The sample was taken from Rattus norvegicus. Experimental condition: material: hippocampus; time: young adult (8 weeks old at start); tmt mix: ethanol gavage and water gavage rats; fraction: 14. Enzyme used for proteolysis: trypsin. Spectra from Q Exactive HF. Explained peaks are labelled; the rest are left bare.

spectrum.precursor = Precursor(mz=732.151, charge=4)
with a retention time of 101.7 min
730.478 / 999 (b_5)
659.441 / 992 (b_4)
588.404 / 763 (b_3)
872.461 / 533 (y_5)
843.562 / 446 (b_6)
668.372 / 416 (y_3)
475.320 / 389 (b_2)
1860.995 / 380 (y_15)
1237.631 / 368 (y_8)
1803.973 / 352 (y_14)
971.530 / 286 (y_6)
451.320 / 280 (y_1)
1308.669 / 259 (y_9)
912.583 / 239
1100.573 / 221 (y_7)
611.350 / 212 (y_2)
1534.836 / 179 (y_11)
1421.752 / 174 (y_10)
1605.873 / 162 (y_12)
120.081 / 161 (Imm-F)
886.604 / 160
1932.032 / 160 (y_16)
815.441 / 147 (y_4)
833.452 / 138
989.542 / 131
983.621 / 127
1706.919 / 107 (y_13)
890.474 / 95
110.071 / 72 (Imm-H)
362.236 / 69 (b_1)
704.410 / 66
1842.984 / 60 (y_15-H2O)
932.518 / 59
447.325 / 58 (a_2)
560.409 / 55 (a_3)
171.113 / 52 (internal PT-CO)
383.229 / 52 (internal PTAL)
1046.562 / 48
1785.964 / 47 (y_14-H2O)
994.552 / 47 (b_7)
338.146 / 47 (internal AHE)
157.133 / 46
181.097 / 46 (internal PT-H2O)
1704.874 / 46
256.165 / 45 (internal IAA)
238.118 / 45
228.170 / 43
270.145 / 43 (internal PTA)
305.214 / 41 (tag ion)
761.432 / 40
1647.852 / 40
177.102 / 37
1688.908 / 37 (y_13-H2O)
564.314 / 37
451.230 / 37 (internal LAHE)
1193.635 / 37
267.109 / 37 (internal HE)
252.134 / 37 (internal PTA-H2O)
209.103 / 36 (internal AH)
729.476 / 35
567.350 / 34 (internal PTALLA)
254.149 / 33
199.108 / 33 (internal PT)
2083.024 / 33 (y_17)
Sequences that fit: {"(+304.21)-GLIAAIC(+47.98)AGPTALLAHEVGFGC(+57.02)K(+304.21)": 0.90}
PTMs: a TMTpro tag on the N-terminus, trioxidation on C7, carbamidomethylation on C22 and a TMTpro tag on K23; Monoisotopic mass: 2924.5749 Da; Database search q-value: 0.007; From protein: Parkinson disease protein 7 homolog (Park7, O88767); Protein positions: 100-122; Neutral mass: 2924.575 Da; Order taken from the database: none